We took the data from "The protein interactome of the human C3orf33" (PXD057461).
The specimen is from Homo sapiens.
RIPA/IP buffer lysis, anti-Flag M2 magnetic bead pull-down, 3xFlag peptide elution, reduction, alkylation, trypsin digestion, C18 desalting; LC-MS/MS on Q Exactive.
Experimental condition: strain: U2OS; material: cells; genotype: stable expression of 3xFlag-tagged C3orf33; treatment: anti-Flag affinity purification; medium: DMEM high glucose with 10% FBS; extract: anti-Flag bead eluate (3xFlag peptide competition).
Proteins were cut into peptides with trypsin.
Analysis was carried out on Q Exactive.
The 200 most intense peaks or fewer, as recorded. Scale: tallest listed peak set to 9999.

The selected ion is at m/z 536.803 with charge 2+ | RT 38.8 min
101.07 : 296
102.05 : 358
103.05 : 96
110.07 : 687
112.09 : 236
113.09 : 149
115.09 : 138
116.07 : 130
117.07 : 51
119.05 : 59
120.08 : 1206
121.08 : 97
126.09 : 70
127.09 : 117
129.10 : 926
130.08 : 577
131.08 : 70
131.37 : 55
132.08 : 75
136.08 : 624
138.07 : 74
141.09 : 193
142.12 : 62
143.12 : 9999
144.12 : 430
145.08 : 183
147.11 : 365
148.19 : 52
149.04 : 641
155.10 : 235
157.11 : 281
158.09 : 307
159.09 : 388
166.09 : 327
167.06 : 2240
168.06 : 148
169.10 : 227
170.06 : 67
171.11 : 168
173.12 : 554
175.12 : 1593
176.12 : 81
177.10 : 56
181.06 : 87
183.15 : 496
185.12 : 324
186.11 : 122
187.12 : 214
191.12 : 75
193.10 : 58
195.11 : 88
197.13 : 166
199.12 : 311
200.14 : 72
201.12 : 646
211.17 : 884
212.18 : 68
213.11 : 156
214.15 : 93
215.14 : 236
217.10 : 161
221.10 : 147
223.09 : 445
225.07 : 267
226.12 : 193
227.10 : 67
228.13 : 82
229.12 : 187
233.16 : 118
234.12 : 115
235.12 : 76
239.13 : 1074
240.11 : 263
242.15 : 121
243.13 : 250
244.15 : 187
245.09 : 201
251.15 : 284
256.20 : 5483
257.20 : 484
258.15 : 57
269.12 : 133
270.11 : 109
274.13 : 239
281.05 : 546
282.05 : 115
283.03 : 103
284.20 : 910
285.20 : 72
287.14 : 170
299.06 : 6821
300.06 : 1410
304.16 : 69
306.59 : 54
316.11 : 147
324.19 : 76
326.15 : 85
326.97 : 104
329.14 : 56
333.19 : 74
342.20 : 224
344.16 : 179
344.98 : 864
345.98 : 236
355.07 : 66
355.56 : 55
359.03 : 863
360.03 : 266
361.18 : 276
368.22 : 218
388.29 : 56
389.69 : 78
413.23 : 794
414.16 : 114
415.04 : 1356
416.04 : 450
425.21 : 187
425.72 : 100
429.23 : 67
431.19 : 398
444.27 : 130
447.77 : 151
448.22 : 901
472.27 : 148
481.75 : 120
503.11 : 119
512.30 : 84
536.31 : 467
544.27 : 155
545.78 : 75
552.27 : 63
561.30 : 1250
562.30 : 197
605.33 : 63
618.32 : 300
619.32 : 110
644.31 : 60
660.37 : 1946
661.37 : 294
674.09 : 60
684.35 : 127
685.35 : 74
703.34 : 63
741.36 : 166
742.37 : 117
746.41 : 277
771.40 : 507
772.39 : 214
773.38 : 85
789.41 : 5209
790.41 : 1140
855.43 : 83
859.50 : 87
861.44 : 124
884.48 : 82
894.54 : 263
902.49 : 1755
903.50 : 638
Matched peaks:
112.09: imm(R-17)
143.12: a(1)
144.12: a(1) iso1
157.11: y(1)-18
158.09: y(1)-17
171.11: b(1)
175.12: y(1)
176.12: y(1) iso1
215.14: internal-LE-28
229.12: internal-EV
243.13: internal-LE
256.20: a(2)
257.20: a(2) iso1
258.15: internal-LSG
284.20: b(2)
285.20: b(2) iso1
287.14: y(2)-17
304.16: y(2)
324.19: internal-LEV-18
342.20: internal-LEV
344.16: y(3)-17
361.18: y(3)
429.23: internal-EVLS
431.19: y(4)-17
448.22: y(4)
512.30: b(4)
544.27: y(5)-17
561.30: y(5)
562.30: y(5) iso1
660.37: y(6)
661.37: y(6) iso1
771.40: y(7)-18
789.41: y(7)
790.41: y(7) iso1
884.48: y(8)-18
902.49: y(8)
903.50: y(8) iso1
Likeliest peptide: (cam)-LLEVLSGER (tentative, 45%); alternatively (cam)-LLEVISGER (tentative, 45%)
I/L variants: identical fragment masses.
Precursor neutral mass: 1071.591 Da